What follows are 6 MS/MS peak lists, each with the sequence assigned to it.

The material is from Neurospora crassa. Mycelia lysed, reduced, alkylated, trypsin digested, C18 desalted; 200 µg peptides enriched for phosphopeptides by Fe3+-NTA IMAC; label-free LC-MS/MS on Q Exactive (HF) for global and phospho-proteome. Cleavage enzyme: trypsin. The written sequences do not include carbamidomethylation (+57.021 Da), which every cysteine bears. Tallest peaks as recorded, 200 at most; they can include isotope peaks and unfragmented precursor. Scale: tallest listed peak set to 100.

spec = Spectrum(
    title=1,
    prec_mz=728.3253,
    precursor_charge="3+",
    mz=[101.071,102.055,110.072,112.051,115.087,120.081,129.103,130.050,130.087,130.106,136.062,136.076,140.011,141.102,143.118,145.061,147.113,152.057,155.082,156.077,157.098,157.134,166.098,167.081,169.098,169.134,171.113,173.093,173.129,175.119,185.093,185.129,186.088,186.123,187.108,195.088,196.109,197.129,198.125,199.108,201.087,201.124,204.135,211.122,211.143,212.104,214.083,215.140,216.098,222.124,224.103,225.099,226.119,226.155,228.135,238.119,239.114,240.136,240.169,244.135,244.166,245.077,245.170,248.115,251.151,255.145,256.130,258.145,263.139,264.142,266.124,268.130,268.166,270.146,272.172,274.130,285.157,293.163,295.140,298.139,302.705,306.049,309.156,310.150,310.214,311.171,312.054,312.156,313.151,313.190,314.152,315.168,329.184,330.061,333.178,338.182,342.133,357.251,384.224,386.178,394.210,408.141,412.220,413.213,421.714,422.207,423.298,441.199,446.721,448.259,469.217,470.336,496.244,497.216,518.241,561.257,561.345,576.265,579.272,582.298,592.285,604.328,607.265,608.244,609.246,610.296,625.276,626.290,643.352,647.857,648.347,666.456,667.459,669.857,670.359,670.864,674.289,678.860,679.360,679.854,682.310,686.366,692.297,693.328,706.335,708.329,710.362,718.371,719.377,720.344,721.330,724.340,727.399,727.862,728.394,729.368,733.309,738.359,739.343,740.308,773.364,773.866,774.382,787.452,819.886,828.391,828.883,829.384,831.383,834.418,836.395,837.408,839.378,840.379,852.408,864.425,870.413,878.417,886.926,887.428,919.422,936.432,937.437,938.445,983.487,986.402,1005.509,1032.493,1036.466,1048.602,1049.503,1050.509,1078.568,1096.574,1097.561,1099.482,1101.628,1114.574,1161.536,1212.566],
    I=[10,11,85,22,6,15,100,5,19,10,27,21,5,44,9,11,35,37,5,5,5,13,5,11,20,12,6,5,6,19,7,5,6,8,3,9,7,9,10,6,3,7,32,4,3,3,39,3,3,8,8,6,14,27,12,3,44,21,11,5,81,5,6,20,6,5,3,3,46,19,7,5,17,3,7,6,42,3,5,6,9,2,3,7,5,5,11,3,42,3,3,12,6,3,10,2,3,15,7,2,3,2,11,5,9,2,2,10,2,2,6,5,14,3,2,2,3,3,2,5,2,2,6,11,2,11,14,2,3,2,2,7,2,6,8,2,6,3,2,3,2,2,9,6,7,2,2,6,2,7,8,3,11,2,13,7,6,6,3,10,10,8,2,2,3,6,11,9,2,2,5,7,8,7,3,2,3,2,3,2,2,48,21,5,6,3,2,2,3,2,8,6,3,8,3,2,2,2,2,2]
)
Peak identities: {"101.071": "immonium Q", "102.055": "immonium E", "110.072": "immonium H", "129.103": "y1-H2O", "130.087": "y1-NH3", "130.106": "y1-H2O iso1", "136.076": "immonium Y", "145.061": "b2", "147.113": "y1", "186.123": "y2-H2O", "187.108": "y2-NH3", "204.135": "y2", "214.083": "b3-H3PO4", "285.157": "int VQG", "310.214": "int LPV", "312.054": "b3", "312.156": "int PVD", "313.151": "y5²⁺", "315.168": "y3-H2O", "333.178": "y3", "338.182": "int SHL", "384.224": "int VVQG", "408.141": "int DEY", "412.220": "b5-H3PO4", "441.199": "int PVDE", "496.244": "y4", "607.265": "y5-H2O", "625.276": "y5", "733.309": "int PVDEYE", "740.308": "y6", "773.364": "y14²⁺", "773.866": "y14²⁺ iso1", "828.391": "y15-H2O²⁺", "828.883": "y15-NH3²⁺", "829.384": "y15-NH3²⁺ iso1", "837.408": "y15²⁺", "839.378": "y7", "840.379": "y7 iso1", "878.417": "y16-NH3²⁺", "886.926": "y16²⁺", "887.428": "y16²⁺ iso1", "919.422": "y8-NH3", "936.432": "y8", "937.437": "y8 iso1", "938.445": "y8 iso2", "1032.493": "y9-NH3", "1036.466": "b11-H3PO4", "1049.503": "y9", "1050.509": "y9 iso1"}
Matches: {"SGS(ph)VVQGNTSHLPVDEYEGK": "fairly high", "S(ph)GSVVQGNTSHLPVDEYEGK": "very low"}
The doubt is over which residue is modified.

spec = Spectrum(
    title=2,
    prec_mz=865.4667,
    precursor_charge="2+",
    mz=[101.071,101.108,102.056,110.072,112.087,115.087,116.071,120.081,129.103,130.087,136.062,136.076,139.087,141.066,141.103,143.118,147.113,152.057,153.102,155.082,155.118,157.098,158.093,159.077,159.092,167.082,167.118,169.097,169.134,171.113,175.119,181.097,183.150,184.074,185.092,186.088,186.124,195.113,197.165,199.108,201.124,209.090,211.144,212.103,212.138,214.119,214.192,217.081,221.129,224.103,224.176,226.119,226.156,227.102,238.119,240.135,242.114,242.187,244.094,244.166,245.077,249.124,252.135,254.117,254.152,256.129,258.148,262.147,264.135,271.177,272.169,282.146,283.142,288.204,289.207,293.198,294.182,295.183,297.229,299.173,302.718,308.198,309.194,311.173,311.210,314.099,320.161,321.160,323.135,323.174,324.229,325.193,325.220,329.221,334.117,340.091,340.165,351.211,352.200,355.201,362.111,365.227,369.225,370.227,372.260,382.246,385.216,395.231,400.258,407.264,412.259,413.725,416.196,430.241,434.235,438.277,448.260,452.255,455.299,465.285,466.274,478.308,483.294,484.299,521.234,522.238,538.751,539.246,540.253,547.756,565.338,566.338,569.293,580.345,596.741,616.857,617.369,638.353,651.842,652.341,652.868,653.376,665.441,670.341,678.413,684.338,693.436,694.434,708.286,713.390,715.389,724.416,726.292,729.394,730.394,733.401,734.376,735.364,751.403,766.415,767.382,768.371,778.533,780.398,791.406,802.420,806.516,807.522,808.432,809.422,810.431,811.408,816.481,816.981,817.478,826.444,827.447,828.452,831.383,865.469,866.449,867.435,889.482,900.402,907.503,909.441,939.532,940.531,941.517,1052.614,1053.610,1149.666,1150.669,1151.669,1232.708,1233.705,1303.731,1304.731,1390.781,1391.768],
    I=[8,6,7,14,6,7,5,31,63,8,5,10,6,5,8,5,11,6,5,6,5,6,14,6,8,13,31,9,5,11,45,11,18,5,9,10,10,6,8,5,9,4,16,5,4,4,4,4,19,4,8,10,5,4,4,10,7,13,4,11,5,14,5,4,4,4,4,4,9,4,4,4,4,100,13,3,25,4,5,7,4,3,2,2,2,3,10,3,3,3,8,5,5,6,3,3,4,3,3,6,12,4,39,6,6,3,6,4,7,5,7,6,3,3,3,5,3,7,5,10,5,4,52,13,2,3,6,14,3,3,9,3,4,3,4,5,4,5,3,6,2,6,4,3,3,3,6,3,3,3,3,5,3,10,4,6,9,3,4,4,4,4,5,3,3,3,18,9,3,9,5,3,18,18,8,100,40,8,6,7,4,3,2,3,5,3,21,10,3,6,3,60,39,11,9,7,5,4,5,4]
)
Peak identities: {"101.071": "immonium Q", "101.108": "a1", "112.087": "immonium R-NH3", "141.066": "int SA-H2O", "158.093": "y1-NH3", "159.077": "int SA", "167.118": "int PP-CO", "175.119": "y1", "183.150": "int PI-CO", "195.113": "int PP", "201.124": "int LS", "211.144": "int PI", "214.192": "a2", "217.081": "int TD", "224.176": "b2-H2O", "226.119": "int PQ", "242.187": "b2", "271.177": "y2-NH3", "288.204": "y2", "289.207": "y2 iso1", "308.198": "int LPP", "311.210": "b3-H2O", "323.174": "int PPQ", "324.229": "int PIL", "329.221": "b3", "340.091": "int SAT(ph)", "372.260": "a4", "382.246": "b4-H2O", "385.216": "y3-H2O", "400.258": "b4", "413.725": "y7²⁺", "483.294": "b5-H3PO4", "484.299": "b5-H3PO4 iso1", "539.246": "int PPQTD", "540.253": "int PPQTD iso1", "580.345": "b6-H3PO4", "616.857": "y11-H3PO4²⁺", "693.436": "b7-H3PO4", "694.434": "b7-H3PO4 iso1", "729.394": "y6", "730.394": "y6 iso1", "791.406": "b7", "806.516": "b8-H3PO4", "807.522": "b8-H3PO4 iso1", "808.432": "y7-H2O", "809.422": "y7-NH3", "810.431": "y7-NH3 iso1", "816.481": "p-H3PO4²⁺", "816.981": "p-H3PO4²⁺ iso1", "817.478": "p-H3PO4²⁺ iso2", "826.444": "y7", "827.447": "y7 iso1", "828.452": "y7 iso2", "865.469": "p²⁺", "939.532": "y8", "940.531": "y8 iso1", "1052.614": "y9", "1053.610": "y9 iso1", "1149.666": "y10", "1150.669": "y10 iso1", "1151.669": "y10 iso2", "1232.708": "y11-H3PO4", "1233.705": "y11-H3PO4 iso1", "1303.731": "y12-H3PO4", "1304.731": "y12-H3PO4 iso1", "1390.781": "y13-H3PO4"}
Matches: {"KLSAT(ph)PILPPQTDLR": "high"}

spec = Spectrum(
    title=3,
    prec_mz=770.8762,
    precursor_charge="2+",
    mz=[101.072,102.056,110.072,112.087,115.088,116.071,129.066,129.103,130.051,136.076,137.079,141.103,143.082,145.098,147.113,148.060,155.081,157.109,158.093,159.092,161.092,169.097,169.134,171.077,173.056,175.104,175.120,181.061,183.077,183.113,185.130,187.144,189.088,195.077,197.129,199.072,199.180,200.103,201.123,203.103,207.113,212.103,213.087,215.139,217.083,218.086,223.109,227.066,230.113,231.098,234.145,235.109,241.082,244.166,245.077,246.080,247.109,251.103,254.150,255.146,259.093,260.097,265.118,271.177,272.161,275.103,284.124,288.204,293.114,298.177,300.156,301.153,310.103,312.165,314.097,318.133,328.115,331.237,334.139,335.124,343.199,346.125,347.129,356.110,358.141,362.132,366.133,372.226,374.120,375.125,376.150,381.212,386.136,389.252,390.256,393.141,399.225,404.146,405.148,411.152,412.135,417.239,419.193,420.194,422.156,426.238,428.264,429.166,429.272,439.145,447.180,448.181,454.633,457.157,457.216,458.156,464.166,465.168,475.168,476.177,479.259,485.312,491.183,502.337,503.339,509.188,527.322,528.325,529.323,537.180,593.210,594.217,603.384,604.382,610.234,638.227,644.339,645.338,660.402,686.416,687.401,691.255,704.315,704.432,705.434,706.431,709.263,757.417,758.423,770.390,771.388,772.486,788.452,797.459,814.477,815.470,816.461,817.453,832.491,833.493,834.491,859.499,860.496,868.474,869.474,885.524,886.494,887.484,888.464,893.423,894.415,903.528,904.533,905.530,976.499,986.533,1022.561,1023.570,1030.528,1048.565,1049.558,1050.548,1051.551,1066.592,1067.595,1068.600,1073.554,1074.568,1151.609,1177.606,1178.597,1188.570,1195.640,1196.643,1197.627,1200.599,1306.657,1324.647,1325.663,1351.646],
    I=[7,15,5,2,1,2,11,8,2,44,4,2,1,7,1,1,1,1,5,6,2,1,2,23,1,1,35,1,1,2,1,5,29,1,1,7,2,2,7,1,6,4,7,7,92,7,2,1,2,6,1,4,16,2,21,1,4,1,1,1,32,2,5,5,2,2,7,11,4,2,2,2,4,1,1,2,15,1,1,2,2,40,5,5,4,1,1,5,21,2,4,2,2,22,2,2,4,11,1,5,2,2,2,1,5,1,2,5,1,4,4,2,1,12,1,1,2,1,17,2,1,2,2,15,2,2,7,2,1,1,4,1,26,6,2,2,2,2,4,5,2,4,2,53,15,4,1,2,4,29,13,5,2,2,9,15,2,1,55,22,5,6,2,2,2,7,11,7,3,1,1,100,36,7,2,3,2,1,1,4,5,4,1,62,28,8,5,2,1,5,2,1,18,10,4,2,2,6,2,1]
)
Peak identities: {"101.072": "immonium Q", "102.056": "immonium E", "112.087": "immonium R-NH3", "136.076": "immonium Y", "137.079": "immonium Y iso1", "157.109": "y1-H2O", "158.093": "y1-NH3", "175.120": "y1", "187.144": "int TL-CO", "189.088": "a2", "197.129": "int TL-H2O", "199.072": "b2-H2O", "200.103": "int AQ", "203.103": "int TT", "207.113": "int YA-CO", "212.103": "int QT-H2O", "215.139": "int TL", "217.083": "b2", "218.086": "b2 iso1", "227.066": "int DE-H2O", "230.113": "int QT", "231.098": "int EE-CO", "235.109": "int YA", "241.082": "int EE-H2O", "245.077": "int DE", "246.080": "int DE iso1", "259.093": "int EE", "260.097": "int EE iso1", "265.118": "int EY-CO", "271.177": "y2-NH3", "275.103": "int EY-H2O", "288.204": "y2", "293.114": "int EY", "301.153": "int AQT", "318.133": "a3", "328.115": "b3-H2O", "346.125": "b3", "347.129": "b3 iso1", "356.110": "int DEE-H2O", "372.226": "y3-NH3", "374.120": "int DEE", "375.125": "int DEE iso1", "389.252": "y3", "390.256": "y3 iso1", "404.146": "int EEY-H2O", "405.148": "int EEY-H2O iso1", "417.239": "int TTLT", "422.156": "int EEY", "429.272": "int TLTL", "457.157": "b4-H2O", "458.156": "b4-H2O iso1", "475.168": "b4", "485.312": "y4-NH3", "502.337": "y4", "503.339": "y4 iso1", "603.384": "y5", "604.382": "y5 iso1", "610.234": "a5", "638.227": "b5", "686.416": "y6-H2O", "687.401": "y6-NH3", "691.255": "b6-H2O", "704.432": "y6", "705.434": "y6 iso1", "706.431": "y6 iso2", "709.263": "b6", "814.477": "y7-H2O", "815.470": "y7-NH3", "832.491": "y7", "833.493": "y7 iso1", "834.491": "y7 iso2", "885.524": "y8-H2O", "886.494": "y8-NH3", "903.528": "y8", "904.533": "y8 iso1", "905.530": "y8 iso2", "1049.558": "y9-NH3", "1066.592": "y9", "1067.595": "y9 iso1", "1068.600": "y9 iso2", "1195.640": "y10", "1196.643": "y10 iso1", "1306.657": "y11-H2O"}
Matches: {"TDEEYAQTTLTLR": "high"}

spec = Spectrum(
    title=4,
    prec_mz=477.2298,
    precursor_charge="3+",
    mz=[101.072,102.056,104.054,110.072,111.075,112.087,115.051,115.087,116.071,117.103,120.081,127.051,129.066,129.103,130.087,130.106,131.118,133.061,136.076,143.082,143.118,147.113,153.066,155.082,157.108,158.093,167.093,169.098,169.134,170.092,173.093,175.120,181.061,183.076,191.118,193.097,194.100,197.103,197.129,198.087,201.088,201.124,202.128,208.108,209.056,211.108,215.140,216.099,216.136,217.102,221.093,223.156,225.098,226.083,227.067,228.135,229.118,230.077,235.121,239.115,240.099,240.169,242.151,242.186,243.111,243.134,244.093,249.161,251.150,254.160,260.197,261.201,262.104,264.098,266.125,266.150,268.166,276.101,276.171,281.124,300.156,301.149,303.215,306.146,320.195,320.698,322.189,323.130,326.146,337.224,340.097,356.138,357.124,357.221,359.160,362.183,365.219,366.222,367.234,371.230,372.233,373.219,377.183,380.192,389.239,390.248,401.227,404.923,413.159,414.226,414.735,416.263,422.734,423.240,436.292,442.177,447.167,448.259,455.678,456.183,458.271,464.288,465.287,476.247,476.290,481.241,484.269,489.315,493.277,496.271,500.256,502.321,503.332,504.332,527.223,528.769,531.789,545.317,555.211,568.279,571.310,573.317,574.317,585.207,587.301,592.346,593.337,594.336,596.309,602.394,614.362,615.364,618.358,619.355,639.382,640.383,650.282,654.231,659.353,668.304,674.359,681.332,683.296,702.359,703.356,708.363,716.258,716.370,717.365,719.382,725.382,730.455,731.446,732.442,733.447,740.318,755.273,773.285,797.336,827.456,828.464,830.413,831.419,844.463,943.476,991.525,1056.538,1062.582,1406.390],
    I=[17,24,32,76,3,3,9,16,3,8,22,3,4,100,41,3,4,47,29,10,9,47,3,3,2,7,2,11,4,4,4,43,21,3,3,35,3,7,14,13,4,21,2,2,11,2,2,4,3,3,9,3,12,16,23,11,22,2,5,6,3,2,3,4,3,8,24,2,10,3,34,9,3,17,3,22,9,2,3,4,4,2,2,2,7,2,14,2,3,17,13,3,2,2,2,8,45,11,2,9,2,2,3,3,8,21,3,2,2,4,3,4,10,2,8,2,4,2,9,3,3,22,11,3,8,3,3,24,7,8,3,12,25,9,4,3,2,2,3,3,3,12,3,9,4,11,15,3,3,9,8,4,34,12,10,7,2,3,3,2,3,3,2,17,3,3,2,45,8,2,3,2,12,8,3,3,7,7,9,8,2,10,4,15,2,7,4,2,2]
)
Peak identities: {"101.072": "a1", "102.056": "immonium E", "104.054": "immonium M", "110.072": "immonium H", "111.075": "immonium H iso1", "129.103": "y1-H2O", "130.087": "y1-NH3", "130.106": "y1-H2O iso1", "147.113": "y1", "225.098": "b2-H2O", "226.083": "b2-NH3", "230.077": "int GGD", "242.186": "y2-H2O", "243.111": "b2", "260.197": "y2", "261.201": "y2 iso1", "320.195": "y5²⁺", "320.698": "y5²⁺ iso1", "326.146": "int STH", "356.138": "b3-H2O", "357.124": "b3-NH3", "362.183": "int HLE-H2O", "371.230": "y3-H2O", "372.233": "y3-H2O iso1", "380.192": "int HLE", "389.239": "y3", "413.159": "b4-H2O", "455.678": "b9-H2O²⁺", "456.183": "b9-H2O²⁺ iso1", "481.241": "int THLE", "493.277": "int HLEL", "500.256": "y9²⁺", "502.321": "y4", "528.769": "y10²⁺", "585.207": "b6-H2O", "639.382": "y5", "640.383": "y5 iso1", "773.285": "b8-H2O", "827.456": "y7", "828.464": "y7 iso1", "1056.538": "y10"}
Matches: {"QNMGGDSTHLELK": "high"}

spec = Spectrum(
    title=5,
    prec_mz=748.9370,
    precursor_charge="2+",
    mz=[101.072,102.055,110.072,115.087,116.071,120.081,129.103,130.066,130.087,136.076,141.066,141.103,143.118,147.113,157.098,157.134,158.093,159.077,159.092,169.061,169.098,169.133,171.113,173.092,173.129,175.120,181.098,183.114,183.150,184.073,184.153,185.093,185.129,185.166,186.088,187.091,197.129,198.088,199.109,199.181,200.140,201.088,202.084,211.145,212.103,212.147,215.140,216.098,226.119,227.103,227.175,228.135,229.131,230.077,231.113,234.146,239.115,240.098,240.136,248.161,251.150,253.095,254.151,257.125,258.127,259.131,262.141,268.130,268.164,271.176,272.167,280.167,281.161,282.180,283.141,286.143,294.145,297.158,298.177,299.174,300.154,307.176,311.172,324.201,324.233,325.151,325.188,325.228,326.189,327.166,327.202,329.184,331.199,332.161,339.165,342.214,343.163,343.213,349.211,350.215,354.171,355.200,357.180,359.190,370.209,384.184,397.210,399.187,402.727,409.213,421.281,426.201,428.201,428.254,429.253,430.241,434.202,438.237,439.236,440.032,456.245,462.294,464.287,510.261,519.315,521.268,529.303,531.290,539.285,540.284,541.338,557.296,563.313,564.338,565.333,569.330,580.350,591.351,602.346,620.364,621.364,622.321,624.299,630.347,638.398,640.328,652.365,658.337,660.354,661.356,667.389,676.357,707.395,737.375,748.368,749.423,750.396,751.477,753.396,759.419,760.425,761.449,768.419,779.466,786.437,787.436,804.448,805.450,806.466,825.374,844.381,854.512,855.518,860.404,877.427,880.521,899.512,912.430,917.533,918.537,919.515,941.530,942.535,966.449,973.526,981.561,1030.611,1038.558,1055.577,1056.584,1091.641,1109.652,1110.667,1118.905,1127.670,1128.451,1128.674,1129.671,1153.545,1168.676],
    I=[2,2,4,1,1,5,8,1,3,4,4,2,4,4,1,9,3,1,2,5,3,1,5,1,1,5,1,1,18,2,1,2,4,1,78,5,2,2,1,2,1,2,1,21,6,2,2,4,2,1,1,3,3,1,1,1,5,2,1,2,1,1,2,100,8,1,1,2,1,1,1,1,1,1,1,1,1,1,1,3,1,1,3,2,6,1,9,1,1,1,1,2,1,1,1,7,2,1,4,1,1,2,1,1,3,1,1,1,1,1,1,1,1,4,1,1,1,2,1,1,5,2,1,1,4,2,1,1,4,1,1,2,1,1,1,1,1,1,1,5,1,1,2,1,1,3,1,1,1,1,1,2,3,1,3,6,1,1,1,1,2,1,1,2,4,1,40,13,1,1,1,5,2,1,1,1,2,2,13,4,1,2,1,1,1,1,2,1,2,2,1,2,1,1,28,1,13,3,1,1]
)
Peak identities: {"129.103": "y1-H2O", "130.087": "y1-NH3", "141.066": "int TG-H2O", "143.118": "int GL-CO", "147.113": "y1", "157.098": "int PS-CO", "157.134": "int AI-CO", "158.093": "a2", "159.077": "int TG", "169.061": "b2-NH3", "171.113": "int GL", "183.150": "int IP-CO", "184.153": "int IP-CO iso1", "185.093": "int PS", "185.129": "int AI", "186.088": "b2", "187.091": "b2 iso1", "197.129": "int LT-H2O", "199.181": "int IL-CO", "211.145": "int IP", "212.147": "int IP iso1", "215.140": "int LT", "227.175": "int IL", "229.131": "a3", "239.115": "b3-H2O", "240.098": "b3-NH3", "248.161": "y2", "257.125": "b3", "258.127": "b3 iso1", "259.131": "b3 iso2", "268.130": "int PST-H2O", "280.167": "int LPS-H2O", "282.180": "int AIP", "286.143": "int PST", "298.177": "int LPS", "299.174": "int NAI", "331.199": "y3-H2O", "342.214": "a4", "343.163": "int PSTG", "349.211": "y3", "350.215": "y3 iso1", "370.209": "b4", "402.727": "y8²⁺", "421.281": "int PILP", "456.245": "int PSTGL", "462.294": "y4", "519.315": "y5", "557.296": "int PSTGLT", "564.338": "y11²⁺", "580.350": "b6", "602.346": "y6-H2O", "620.364": "y6", "621.364": "y6 iso1", "707.395": "y7", "786.437": "y8-H2O", "787.436": "y8-H2O iso1", "804.448": "y8", "805.450": "y8 iso1", "917.533": "y9", "918.537": "y9 iso1", "1030.611": "y10", "1109.652": "y11-H2O", "1127.670": "y11", "1128.674": "y11 iso1", "1129.671": "y11 iso2"}
Matches: {"ANAIPILPSTGLTTK": "high"}

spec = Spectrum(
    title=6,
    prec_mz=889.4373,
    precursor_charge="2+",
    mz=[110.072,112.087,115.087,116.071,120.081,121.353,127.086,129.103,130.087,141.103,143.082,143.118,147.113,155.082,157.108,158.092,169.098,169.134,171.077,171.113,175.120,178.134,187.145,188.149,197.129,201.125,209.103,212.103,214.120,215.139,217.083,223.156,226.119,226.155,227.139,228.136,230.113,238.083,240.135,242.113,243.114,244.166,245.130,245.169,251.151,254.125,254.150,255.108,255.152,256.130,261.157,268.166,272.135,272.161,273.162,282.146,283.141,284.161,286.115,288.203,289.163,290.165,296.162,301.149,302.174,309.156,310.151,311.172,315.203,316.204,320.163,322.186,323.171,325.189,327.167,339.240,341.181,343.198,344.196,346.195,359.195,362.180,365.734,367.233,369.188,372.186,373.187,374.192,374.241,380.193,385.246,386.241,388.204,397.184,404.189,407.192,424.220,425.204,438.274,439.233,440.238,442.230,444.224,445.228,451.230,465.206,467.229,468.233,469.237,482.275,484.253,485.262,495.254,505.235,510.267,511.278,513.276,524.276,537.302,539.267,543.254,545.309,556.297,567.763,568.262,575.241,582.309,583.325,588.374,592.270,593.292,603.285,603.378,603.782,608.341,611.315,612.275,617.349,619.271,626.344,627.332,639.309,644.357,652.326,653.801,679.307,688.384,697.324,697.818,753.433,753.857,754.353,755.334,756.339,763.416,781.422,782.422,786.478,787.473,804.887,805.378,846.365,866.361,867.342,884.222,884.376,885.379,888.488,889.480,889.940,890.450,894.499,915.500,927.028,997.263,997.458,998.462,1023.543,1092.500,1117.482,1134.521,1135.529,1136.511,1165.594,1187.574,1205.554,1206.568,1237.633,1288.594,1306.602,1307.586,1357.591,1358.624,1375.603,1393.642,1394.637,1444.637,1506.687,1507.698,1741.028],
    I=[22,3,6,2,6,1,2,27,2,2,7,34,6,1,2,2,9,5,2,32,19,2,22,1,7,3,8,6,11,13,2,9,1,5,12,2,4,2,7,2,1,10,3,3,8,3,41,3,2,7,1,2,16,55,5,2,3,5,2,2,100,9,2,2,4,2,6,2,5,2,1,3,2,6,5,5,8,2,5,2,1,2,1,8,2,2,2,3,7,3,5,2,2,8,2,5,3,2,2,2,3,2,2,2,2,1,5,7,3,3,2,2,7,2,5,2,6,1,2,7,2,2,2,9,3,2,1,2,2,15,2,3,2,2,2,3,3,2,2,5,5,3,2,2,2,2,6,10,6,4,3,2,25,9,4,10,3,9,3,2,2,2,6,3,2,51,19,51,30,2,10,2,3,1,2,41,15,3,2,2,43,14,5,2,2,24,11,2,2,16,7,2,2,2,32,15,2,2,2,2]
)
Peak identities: {"110.072": "immonium H", "112.087": "immonium R-NH3", "143.118": "a2", "157.108": "y1-H2O", "158.092": "y1-NH3", "171.113": "b2", "175.120": "y1", "187.145": "int IT-CO", "188.149": "int IT-CO iso1", "197.129": "int IT-H2O", "201.125": "int IS", "209.103": "int AH", "215.139": "int IT", "217.083": "int TD", "223.156": "int HI-CO", "244.166": "a3", "245.169": "a3 iso1", "251.151": "int HI", "254.150": "b3-H2O", "255.152": "b3-H2O iso1", "272.135": "y2-NH3", "272.161": "b3", "273.162": "b3 iso1", "284.161": "int TIS-H2O", "289.163": "y2", "290.165": "y2 iso1", "302.174": "int TIS", "310.151": "int TAH", "322.186": "int AHI", "362.180": "int HIE-H2O", "367.233": "b4-H2O", "380.193": "int HIE", "385.246": "b4", "397.184": "int STAH", "404.189": "y3", "451.230": "int AHIE", "505.235": "y4", "543.254": "int HIEY", "567.763": "y9²⁺", "568.262": "y9²⁺ iso1", "575.241": "y5-NH3", "592.270": "y5", "603.285": "y10²⁺", "603.782": "y10²⁺ iso1", "644.357": "b7", "653.801": "y11²⁺", "697.324": "y12²⁺", "753.857": "y13²⁺", "754.353": "y13²⁺ iso1", "755.334": "y6", "756.339": "y6 iso1", "763.416": "b8-H2O", "781.422": "b8", "782.422": "b8 iso1", "866.361": "y7-H2O", "867.342": "y7-NH3", "884.376": "y7", "885.379": "y7 iso1", "894.499": "b9", "997.458": "y8", "998.462": "y8 iso1", "1023.543": "b10", "1117.482": "y9-NH3", "1134.521": "y9", "1135.529": "y9 iso1", "1205.554": "y10", "1288.594": "y11-H2O", "1306.602": "y11", "1393.642": "y12", "1394.637": "y12 iso1"}
Matches: {"GITISTAHIEYSTDNR": "high"}